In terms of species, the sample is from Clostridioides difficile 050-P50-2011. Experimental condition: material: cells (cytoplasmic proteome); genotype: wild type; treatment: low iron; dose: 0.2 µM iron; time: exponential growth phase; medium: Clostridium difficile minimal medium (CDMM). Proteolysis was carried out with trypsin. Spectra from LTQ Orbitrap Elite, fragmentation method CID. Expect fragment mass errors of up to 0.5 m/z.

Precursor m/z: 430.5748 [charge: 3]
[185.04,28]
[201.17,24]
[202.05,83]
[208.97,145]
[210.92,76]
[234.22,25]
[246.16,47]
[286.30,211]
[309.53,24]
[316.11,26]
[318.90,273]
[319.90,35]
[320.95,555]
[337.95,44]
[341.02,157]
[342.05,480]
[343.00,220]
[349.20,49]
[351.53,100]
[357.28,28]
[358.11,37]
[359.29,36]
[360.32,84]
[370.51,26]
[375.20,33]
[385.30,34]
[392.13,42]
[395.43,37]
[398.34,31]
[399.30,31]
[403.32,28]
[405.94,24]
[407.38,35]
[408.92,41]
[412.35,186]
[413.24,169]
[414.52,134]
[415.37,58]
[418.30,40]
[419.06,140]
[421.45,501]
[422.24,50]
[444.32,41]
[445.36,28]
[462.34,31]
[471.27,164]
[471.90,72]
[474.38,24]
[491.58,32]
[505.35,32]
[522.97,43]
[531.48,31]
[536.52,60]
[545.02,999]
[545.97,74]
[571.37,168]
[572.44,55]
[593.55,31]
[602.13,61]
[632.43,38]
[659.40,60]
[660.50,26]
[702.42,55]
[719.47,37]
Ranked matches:
- SNFLKEPVEVK	almost certain
Modified residues: none | Explained intensity: 41% | Bonds covered: 7 of 10 | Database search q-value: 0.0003 | Precursor neutral mass: 1288.703 Da
Peak annotations: 202.05 b2 | 246.16 y2 | 286.30 y5^2 | 320.95 a3 | 349.20 b3 | 351.53 b6-H2O^2 or b6-NH3^2 | 360.32 b6^2 | 375.20 y3 | 414.52 y7^2 | 471.27 y8^2 | 474.38 y4 | 545.02 y9^2 | 571.37 y5 | 719.47 b6